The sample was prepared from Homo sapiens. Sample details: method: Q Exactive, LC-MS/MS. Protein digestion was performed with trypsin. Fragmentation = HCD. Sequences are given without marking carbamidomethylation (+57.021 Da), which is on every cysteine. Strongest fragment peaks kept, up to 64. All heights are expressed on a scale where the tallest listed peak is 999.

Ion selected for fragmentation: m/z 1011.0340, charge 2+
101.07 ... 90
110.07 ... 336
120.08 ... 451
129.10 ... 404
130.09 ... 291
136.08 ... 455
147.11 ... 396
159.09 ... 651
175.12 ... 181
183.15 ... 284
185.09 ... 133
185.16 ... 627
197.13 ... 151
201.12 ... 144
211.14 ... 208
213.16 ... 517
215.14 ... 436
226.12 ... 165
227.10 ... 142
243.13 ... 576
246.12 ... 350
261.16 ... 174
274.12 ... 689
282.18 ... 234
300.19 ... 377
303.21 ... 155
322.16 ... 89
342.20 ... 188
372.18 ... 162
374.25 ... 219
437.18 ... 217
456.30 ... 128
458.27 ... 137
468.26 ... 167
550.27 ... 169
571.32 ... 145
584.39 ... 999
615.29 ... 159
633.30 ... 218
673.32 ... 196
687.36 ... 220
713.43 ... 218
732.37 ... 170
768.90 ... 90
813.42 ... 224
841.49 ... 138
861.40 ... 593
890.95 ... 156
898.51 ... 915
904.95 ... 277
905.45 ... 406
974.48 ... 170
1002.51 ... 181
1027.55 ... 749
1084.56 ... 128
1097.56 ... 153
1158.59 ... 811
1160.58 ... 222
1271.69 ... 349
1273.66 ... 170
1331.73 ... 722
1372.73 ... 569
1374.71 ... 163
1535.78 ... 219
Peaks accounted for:
147.11 y1
303.21 y2
374.25 y3
584.39 y5
713.43 y6
841.49 y7
898.51 y8
1027.55 y9
1158.59 y10
1372.73 y12
1535.78 y13
904.95 y15^2+
213.16 b2
300.19 b3
129.10 y1-H2O
130.09 y1-NH3
282.18 b3-H2O
468.26 b4-H2O
732.37 b6-H2O
185.16 a2
1002.51 precursor-NH3^2+
183.15 int. PI-CO
197.13 int. TL-H2O
211.14 int. PI
215.14 int. TL
227.10 int. EP
246.12 int. SW-CO
274.12 int. SW
437.18 int. SWY
101.07 imm. Q
136.08 imm. Y
159.09 imm. W
905.45 y15^2+ isotope
Peptide: LVSWYTLMEGQEPIARK
Posterior probability: 99%
Theoretical neutral mass: 2020.0452 Da
Mass error: +4.1 ppm
Matched intensity: 64%
Bonds covered: 13 of 16
Protein's organism: Homo sapiens
Neutral mass: 2020.053 Da
Stretches of unproven order: L1-V2, T6-L7, P13-I14